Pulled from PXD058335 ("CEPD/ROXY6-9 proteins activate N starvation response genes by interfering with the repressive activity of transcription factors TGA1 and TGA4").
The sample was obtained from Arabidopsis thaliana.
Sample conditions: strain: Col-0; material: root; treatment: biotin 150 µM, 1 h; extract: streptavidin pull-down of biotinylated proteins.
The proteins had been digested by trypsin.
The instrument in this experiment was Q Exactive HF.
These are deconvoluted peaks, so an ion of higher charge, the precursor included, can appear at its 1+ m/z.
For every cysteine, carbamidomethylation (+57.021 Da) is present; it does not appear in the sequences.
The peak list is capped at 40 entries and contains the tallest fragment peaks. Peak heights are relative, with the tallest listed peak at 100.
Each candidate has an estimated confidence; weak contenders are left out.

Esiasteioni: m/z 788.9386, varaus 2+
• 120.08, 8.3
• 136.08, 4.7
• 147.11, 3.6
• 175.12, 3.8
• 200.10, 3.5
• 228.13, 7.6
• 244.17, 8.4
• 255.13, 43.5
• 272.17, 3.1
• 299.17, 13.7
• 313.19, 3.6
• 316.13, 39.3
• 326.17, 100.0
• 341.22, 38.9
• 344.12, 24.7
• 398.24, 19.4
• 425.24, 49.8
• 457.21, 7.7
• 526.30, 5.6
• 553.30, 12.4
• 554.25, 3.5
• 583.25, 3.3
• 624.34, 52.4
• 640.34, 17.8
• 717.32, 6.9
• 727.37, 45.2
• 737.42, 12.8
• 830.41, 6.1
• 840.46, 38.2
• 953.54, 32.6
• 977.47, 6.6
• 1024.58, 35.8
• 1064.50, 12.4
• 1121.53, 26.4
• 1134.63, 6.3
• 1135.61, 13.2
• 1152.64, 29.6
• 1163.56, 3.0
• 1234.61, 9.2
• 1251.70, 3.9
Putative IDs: no reliable match
Precursor neutral mass: 1575.863 Da